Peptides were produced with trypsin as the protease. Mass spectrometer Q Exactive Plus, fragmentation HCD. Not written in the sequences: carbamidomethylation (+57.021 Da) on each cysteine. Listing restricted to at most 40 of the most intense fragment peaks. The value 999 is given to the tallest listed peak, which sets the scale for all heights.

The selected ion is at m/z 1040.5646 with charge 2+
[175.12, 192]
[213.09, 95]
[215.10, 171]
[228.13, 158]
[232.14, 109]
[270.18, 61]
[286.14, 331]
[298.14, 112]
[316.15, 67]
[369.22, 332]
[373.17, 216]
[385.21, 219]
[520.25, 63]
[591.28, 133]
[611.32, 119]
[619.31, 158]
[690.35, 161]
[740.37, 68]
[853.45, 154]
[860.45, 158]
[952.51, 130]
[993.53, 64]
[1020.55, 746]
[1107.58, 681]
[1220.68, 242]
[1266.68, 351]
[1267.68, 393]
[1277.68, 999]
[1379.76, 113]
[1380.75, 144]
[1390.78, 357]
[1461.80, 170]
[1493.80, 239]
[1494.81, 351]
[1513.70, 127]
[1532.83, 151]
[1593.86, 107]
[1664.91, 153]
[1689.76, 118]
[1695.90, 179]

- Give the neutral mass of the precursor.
  The m/z less the proton mass (1.00728), all multiplied by 2, is 2079.115 Da.

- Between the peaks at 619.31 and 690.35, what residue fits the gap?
  Delta = 71.04; match: alanine (A) (residue mass 71.04).

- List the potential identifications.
  #1 DVAVYAALGLSPSQTYIVGR (90%)

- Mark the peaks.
  y12 1277.68; y9 1020.55; y10 1107.58; y13 1390.78; b3 286.14; y11 1220.68; b4 385.21; y1 175.12; y16 1695.90; b2 215.10; y14 1461.80; b7 690.35; b9 860.45; b6 619.31; y15 1532.83; y2 232.14; int(VAV) 270.18

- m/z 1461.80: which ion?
  m/z 1461.80 is identified as y14, representing the last 14 residues (ALGLSPSQTYIVGR), charge 1+.